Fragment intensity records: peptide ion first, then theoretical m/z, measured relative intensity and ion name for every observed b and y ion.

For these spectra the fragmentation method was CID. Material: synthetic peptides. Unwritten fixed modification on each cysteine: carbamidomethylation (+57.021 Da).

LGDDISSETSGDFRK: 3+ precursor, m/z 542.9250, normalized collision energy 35
171.113 ... 0.040 <b2>
225.645 ... 0.020 <y3^2+>
286.140 ... 0.050 <b3>
355.185 ... 0.030 <y6^2+>
401.167 ... 0.100 <b4>
405.709 ... 0.050 <y7^2+>
450.282 ... 0.050 <y3>
470.230 ... 0.020 <y8^2+>
514.251 ... 0.160 <b5>
557.262 ... 0.390 <y10^2+>
565.309 ... 0.010 <y4>
613.804 ... 0.220 <y11^2+>
622.331 ... 0.030 <y5>
671.318 ... 0.200 <y12^2+>
709.363 ... 0.030 <y6>
728.831 ... 0.820 <y13^2+>
740.831 ... 0.010 <b14^2+>
757.342 ... 1.000 <y14^2+>
810.410 ... 0.020 <y7>

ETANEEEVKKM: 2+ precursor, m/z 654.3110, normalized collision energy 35
278.153 ... 0.727 <y2>
406.248 ... 0.455 <y3>
503.747 ... 0.182 <y8^2+>
505.317 ... 0.455 <y4>
539.266 ... 0.545 <y9^2+>
545.220 ... 0.091 <b5>
579.786 ... 1.000 <b10^2+>
589.790 ... 1.000 <y10^2+>
634.359 ... 0.273 <y5>
763.402 ... 0.455 <y6>
803.305 ... 0.091 <b7>
892.444 ... 0.182 <y7>
902.374 ... 0.273 <b8>
1006.487 ... 0.182 <y8>
1030.469 ... 0.182 <b9>
1077.525 ... 0.182 <y9>
1158.564 ... 0.182 <b10>

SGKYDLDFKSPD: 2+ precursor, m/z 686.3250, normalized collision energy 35
231.098 ... 0.364 <y2>
318.130 ... 0.545 <y3>
436.219 ... 0.182 <b4>
446.225 ... 0.091 <y4>
551.246 ... 0.182 <b5>
571.280 ... 0.182 <b10^2+>
593.293 ... 0.364 <y5>
614.298 ... 0.182 <y10^2+>
619.806 ... 0.182 <b11^2+>
664.330 ... 0.182 <b6>
708.320 ... 0.091 <y6>
779.357 ... 0.455 <b7>
821.404 ... 0.182 <y7>
926.425 ... 0.273 <b8>
936.431 ... 0.182 <y8>
1054.520 ... 1.000 <b9>
1099.494 ... 0.182 <y9>
1141.552 ... 0.364 <b10>

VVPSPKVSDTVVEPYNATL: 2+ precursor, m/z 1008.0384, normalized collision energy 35
418.230 ... 0.010 <y4>
678.346 ... 0.290 <y6>
707.445 ... 0.020 <b7>
794.477 ... 0.010 <b8>
807.388 ... 0.130 <y7>
816.928 ... 0.020 <y15^2+>
856.449 ... 0.020 <b16^2+>
860.444 ... 0.010 <y16^2+>
891.967 ... 0.220 <b17^2+>
906.457 ... 0.060 <y8>
909.504 ... 1.000 <b9>
942.491 ... 0.170 <b18^2+>
958.504 ... 0.020 <y18^2+>
1010.552 ... 0.010 <b10>
1106.573 ... 0.010 <y10>
1109.620 ... 0.060 <b11>
1208.688 ... 0.160 <b12>
1308.632 ... 0.010 <y12>
1337.731 ... 0.390 <b13>
1597.847 ... 0.020 <b15>
1632.848 ... 0.010 <y15>

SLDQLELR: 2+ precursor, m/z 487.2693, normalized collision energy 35
175.119 ... 0.042 <y1>
201.123 ... 0.208 <b2>
288.203 ... 0.167 <y2>
316.150 ... 0.083 <b3>
387.211 ... 0.208 <y6^2+>
417.246 ... 0.333 <y3>
444.209 ... 0.208 <b4>
530.330 ... 0.250 <y4>
557.293 ... 0.125 <b5>
658.388 ... 0.167 <y5>
686.336 ... 0.083 <b6>
773.415 ... 1.000 <y6>
799.420 ... 0.083 <b7>

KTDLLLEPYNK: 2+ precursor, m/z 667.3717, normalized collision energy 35
230.150 ... 0.058 <b2>
261.156 ... 0.154 <y2>
342.718 ... 0.058 <b6^2+>
345.177 ... 0.135 <b3>
407.239 ... 0.096 <b7^2+>
424.219 ... 0.077 <y3>
438.745 ... 0.058 <y7^2+>
455.766 ... 0.058 <b8^2+>
458.261 ... 0.173 <b4>
495.287 ... 0.058 <y8^2+>
521.272 ... 1.000 <y4>
537.297 ... 0.058 <b9^2+>
552.800 ... 0.173 <y9^2+>
571.345 ... 0.289 <b5>
594.319 ... 0.038 <b10^2+>
603.324 ... 0.058 <y10^2+>
650.314 ... 0.615 <y5>
684.429 ... 0.250 <b6>
763.398 ... 0.865 <y6>
813.472 ... 0.654 <b7>
876.483 ... 0.481 <y7>
910.524 ... 0.058 <b8>
989.567 ... 0.212 <y8>
1073.588 ... 0.135 <b9>
1104.594 ... 0.212 <y9>
1187.631 ... 0.173 <b10>
1205.641 ... 0.385 <y10>

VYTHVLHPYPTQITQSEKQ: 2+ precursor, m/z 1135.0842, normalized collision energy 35
491.246 ... 0.040 <y4>
501.246 ... 0.060 <b4>
600.314 ... 0.160 <b5>
619.305 ... 0.010 <y5>
713.398 ... 0.250 <b6>
718.870 ... 0.040 <b12^2+>
720.352 ... 0.090 <y6>
775.412 ... 0.030 <b13^2+>
825.936 ... 0.030 <b14^2+>
833.436 ... 0.060 <y7>
850.457 ... 0.570 <b7>
884.965 ... 0.020 <y15^2+>
889.965 ... 0.120 <b15^2+>
933.481 ... 0.090 <b16^2+>
947.510 ... 0.020 <b8>
953.495 ... 0.120 <y16^2+>
961.495 ... 0.020 <y8>
998.002 ... 0.270 <b17^2+>
1004.018 ... 0.150 <y17^2+>
1062.543 ... 0.590 <y9>
1085.550 ... 0.060 <y18^2+>
1110.573 ... 0.240 <b9>
1159.595 ... 0.220 <y10>
1207.626 ... 0.010 <b10>
1308.674 ... 0.020 <b11>
1322.659 ... 0.070 <y11>
1419.711 ... 1.000 <y12>
1436.732 ... 0.070 <b12>
1549.816 ... 0.220 <b13>
1556.770 ... 0.330 <y13>
1650.864 ... 0.050 <b14>
1669.854 ... 0.170 <y14>
1768.923 ... 0.040 <y15>
1778.922 ... 0.100 <b15>
1865.954 ... 0.020 <b16>
1994.997 ... 0.080 <b17>

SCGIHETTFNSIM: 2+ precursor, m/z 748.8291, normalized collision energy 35
263.142 ... 0.070 <y2>
305.091 ... 0.010 <b3>
342.642 ... 0.080 <b6^2+>
350.174 ... 0.040 <y3>
393.166 ... 0.030 <b7^2+>
418.175 ... 0.070 <b4>
464.217 ... 0.050 <y4>
517.224 ... 0.010 <b9^2+>
540.245 ... 0.020 <y9^2+>
555.234 ... 0.160 <b5>
574.245 ... 0.080 <b10^2+>
596.787 ... 0.010 <y10^2+>
611.286 ... 0.100 <y5>
617.761 ... 0.620 <b11^2+>
625.298 ... 0.100 <y11^2+>
674.304 ... 0.730 <b12^2+>
684.277 ... 1.000 <b6>
705.313 ... 0.090 <y12^2+>
712.333 ... 0.340 <y6>
785.325 ... 0.050 <b7>
813.381 ... 0.020 <y7>
886.372 ... 0.080 <b8>
942.424 ... 0.070 <y8>
1033.441 ... 0.160 <b9>
1079.483 ... 0.040 <y9>
1147.484 ... 0.110 <b10>
1234.516 ... 0.150 <b11>
1249.588 ... 0.030 <y11>
1347.600 ... 0.020 <b12>

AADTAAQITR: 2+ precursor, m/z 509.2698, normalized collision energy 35
175.119 ... 0.113 <y1>
258.108 ... 0.113 <b3>
276.167 ... 0.351 <y2>
359.156 ... 0.206 <b4>
389.251 ... 0.227 <y3>
430.193 ... 0.629 <b5>
438.233 ... 0.186 <y8^2+>
473.751 ... 0.052 <y9^2+>
501.230 ... 0.660 <b6>
517.309 ... 0.278 <y4>
588.346 ... 1.000 <y5>
629.289 ... 0.134 <b7>
659.383 ... 0.320 <y6>
742.373 ... 0.289 <b8>
760.431 ... 0.165 <y7>
843.421 ... 0.175 <b9>
875.458 ... 0.206 <y8>

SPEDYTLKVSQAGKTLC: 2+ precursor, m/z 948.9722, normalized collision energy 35
292.133 ... 0.010 <y2>
314.135 ... 0.020 <b3>
393.180 ... 0.040 <y3>
429.162 ... 0.110 <b4>
521.275 ... 0.050 <y4>
546.298 ... 0.010 <y10^2+>
578.297 ... 0.160 <y5>
592.225 ... 0.060 <b5>
624.809 ... 0.030 <b11^2+>
649.334 ... 0.200 <y6>
660.328 ... 0.020 <b12^2+>
693.273 ... 0.090 <b6>
734.895 ... 0.240 <y13^2+>
752.886 ... 0.140 <b14^2+>
777.392 ... 0.060 <y7>
792.409 ... 0.210 <y14^2+>
803.410 ... 0.450 <b15^2+>
806.357 ... 0.180 <b7>
856.930 ... 0.160 <y15^2+>
859.952 ... 1.000 <b16^2+>
864.424 ... 0.490 <y8>
905.456 ... 0.090 <y16^2+>
934.452 ... 0.100 <b8>
963.493 ... 0.240 <y9>
1033.520 ... 0.470 <b9>
1091.588 ... 0.360 <y10>
1120.552 ... 0.150 <b10>
1204.672 ... 0.170 <y11>
1248.611 ... 0.200 <b11>
1305.719 ... 0.150 <y12>
1319.648 ... 0.230 <b12>
1376.669 ... 0.100 <b13>
1468.783 ... 0.100 <y13>
1504.764 ... 0.190 <b14>
1583.810 ... 0.040 <y14>
1605.812 ... 0.020 <b15>
1712.852 ... 0.010 <y15>

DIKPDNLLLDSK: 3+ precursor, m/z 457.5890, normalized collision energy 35
147.113 ... 0.010 <y1>
227.637 ... 0.020 <b4^2+>
229.118 ... 0.100 <b2>
231.632 ... 0.030 <y4^2+>
234.145 ... 0.280 <y2>
288.174 ... 0.170 <y5^2+>
342.172 ... 0.080 <b6^2+>
344.716 ... 0.050 <y6^2+>
349.172 ... 0.160 <y3>
357.213 ... 0.040 <b3>
398.714 ... 0.790 <b7^2+>
401.737 ... 0.020 <y7^2+>
462.256 ... 0.460 <y4>
507.777 ... 0.010 <y9^2+>
511.798 ... 0.110 <b9^2+>
569.293 ... 0.110 <b5>
571.824 ... 0.270 <y10^2+>
575.340 ... 1.000 <y5>
683.336 ... 0.470 <b6>
688.424 ... 0.030 <y6>
796.420 ... 0.550 <b7>
909.504 ... 0.040 <b8>